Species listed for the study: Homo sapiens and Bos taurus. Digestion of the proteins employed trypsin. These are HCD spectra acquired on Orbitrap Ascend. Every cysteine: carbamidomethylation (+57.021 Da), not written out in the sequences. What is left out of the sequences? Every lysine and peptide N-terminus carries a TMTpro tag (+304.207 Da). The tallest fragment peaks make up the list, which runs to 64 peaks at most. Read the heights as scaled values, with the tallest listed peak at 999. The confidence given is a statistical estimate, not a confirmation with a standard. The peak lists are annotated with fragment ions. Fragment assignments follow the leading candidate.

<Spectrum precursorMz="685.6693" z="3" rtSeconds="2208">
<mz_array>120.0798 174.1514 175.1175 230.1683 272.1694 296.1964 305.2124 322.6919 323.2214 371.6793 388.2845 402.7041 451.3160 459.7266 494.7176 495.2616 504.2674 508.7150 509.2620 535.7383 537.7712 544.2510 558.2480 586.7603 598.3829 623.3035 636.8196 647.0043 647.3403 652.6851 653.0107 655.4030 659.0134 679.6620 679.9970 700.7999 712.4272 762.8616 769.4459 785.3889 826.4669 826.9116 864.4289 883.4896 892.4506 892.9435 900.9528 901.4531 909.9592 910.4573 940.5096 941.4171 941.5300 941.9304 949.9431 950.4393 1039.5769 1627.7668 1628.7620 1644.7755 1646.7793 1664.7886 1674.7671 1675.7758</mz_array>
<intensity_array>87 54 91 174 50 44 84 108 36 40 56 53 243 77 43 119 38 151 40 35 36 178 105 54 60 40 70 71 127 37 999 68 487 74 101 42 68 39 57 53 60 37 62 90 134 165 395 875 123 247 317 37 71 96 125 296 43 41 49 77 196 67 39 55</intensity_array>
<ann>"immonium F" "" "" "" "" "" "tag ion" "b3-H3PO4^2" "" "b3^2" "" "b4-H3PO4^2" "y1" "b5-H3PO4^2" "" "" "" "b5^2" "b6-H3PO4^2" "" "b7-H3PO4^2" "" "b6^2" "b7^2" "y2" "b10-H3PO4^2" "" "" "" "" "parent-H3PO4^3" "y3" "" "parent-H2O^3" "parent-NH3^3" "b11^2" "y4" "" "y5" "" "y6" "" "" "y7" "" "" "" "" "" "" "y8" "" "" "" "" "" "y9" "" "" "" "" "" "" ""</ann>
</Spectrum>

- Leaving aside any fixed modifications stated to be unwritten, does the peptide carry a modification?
  Yes, the peptide bears phosphorylation on S3.

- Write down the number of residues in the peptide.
  Peptide length = 14 residues.

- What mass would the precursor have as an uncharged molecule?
  2053.986 Da; that is (m/z − 1.00728) times 3.

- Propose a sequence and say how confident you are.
  RNS(+79.97)CNVGGGGGGFK
Match probability: 0.99

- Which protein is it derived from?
  7SK snRNA methylphosphate capping enzyme (MEPCE, Q7L2J0, Homo sapiens), residues 150 to 163.

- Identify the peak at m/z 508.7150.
  The ion b5^2 accounts for m/z 508.7150: the first 5 residues (RNSCN), charge 2+.

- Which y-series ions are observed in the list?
  y1, y2, y3, y4, y5, y6, y7, y8 and y9.

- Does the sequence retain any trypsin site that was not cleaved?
  1 (after R1).